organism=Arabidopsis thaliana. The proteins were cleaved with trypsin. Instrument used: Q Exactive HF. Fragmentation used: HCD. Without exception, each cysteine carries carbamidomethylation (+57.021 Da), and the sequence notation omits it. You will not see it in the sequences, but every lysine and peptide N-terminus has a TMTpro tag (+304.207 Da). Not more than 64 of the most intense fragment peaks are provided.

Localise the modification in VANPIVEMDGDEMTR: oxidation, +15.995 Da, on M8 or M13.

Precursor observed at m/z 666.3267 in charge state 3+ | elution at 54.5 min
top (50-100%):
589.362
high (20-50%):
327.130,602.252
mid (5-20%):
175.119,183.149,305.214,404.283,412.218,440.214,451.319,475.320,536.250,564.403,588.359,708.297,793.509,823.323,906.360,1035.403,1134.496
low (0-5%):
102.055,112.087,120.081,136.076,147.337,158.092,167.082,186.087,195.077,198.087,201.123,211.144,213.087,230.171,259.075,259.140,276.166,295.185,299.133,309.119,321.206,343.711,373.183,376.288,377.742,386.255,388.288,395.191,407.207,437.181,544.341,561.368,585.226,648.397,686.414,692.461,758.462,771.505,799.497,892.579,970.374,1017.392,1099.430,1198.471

The evidence from y4 at 536.250, y6 at 708.297 and y7 at 823.323 fits M8 and not M13. Localized to M8: VANPIVEM[+15.9949]DGDEMTR.

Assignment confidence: 0.99
Interpreted peaks: imm. E at 102.055, imm. R-NH3 at 112.087, y1-NH3 at 158.092, y1 at 175.119, internal PI-CO at 183.149, internal AN at 186.087, internal PI at 211.144, y2-NH3 at 259.140, y2 at 276.166, intact tag at 305.214, a1 at 376.288, b1 at 404.283, y3 at 407.207, b2 at 475.320, y4 at 536.250, a3 at 561.368, b3 at 589.362, b4 at 686.414, y6 at 708.297, a5 at 771.505, b5 at 799.497, y7 at 823.323, y8-CH4SO at 906.360, y9-CH4SO at 1035.403, y10 at 1198.471